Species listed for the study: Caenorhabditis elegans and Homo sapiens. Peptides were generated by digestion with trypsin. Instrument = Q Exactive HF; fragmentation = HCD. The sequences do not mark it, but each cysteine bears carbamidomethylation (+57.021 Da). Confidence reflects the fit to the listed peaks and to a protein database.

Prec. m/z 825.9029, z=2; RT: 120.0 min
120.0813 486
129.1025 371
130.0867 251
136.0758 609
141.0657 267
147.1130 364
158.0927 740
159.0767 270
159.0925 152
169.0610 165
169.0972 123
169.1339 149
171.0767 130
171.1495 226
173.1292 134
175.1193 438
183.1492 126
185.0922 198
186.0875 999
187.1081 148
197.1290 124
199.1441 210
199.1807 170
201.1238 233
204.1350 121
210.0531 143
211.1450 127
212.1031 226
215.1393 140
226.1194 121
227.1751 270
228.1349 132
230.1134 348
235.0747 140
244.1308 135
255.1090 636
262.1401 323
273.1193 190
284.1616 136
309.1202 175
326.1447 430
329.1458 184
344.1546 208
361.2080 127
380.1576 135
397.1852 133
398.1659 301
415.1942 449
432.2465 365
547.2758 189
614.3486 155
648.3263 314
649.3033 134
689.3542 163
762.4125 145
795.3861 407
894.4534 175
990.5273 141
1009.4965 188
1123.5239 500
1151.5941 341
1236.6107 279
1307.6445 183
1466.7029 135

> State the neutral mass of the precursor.
The value is 1649.791 Da, the product of (m/z − 1.00728) and 2.

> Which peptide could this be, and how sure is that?
NASAAINDVFTDAVDK
Chance of being right: 0.99

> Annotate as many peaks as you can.
120.08 Imm-F, 129.10 y1-H2O, 130.09 y1-NH3, 141.07 int. AS-H2O, 147.11 y1, 158.09 a2, 159.08 int. AS, 169.06 b2-NH3, 186.09 b2, 212.10 int. ASA-H2O, 228.13 int. IN, 230.11 int. ASA, 244.13 y2-H2O, 255.11 b3-H2O, 262.14 y2, 273.12 b3, 326.14 b4-H2O, 329.15 int. NDV, 344.15 b4, 361.21 y3, 397.19 b5-H2O, 398.17 b5-NH3, 415.19 b5, 432.25 y4, 547.28 y5, 648.33 y6, 795.39 y7, 894.45 y8, 1009.50 y9, 1123.52 y10, 1236.61 y11, 1307.64 y12